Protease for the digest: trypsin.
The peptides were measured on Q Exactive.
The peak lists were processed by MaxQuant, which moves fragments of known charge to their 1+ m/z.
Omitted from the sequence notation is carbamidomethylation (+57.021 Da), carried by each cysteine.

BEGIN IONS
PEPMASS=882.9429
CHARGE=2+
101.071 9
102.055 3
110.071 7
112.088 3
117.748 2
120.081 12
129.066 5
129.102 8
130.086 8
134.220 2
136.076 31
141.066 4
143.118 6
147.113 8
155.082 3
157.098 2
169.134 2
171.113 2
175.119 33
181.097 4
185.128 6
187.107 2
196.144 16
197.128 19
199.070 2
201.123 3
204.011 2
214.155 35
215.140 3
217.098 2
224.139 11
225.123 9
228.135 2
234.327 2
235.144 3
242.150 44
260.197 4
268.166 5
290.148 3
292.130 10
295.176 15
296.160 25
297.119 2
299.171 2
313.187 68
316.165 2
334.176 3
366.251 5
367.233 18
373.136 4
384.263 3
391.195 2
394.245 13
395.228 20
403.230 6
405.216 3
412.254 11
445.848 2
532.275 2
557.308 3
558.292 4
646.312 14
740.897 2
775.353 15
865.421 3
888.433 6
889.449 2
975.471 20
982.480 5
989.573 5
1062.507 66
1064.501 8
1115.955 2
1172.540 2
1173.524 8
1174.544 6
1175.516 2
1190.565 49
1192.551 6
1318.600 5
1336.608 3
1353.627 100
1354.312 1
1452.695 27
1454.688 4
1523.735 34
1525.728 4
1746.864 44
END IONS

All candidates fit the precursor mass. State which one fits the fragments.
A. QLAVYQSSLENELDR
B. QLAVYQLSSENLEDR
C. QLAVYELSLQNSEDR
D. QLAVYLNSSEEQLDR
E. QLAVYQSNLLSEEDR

QLAVYQSSLENELDR, labeled A. Matching b and y ions: 16 for A, 13 for B, 9 for C, 10 for D and 11 for E.

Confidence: firm, 99%
Assigned peaks: 101.071: a1; 102.055: E immonium; 112.088: R-NH3 immonium; 136.076: Y immonium; 143.118: internal-AV-CO; 171.113: internal-AV; 175.119: y1; 185.128: internal-LA; 201.123: internal-SL; 214.155: a2; 224.139: b2-H2O; 225.123: b2-NH3; 242.150: b2; 290.148: y2; 292.130: internal-YQ; 295.176: b3-H2O; 296.160: b3-NH3; 313.187: b3; 334.176: internal-AVY; 373.136: internal-ENE; 384.263: a4; 391.195: internal-VYQ; 394.245: b4-H2O; 395.228: b4-NH3; 403.230: y3; 412.254: b4; 532.275: y4; 557.308: b5-H2O; 558.292: b5-NH3; 646.312: y5; 775.353: y6; 888.433: y7; 975.471: y8; 1062.507: y9; 1172.540: y10-H2O; 1173.524: y10-NH3; 1190.565: y10; 1336.608: y11-NH3; 1353.627: y11; 1452.695: y12; 1523.735: y13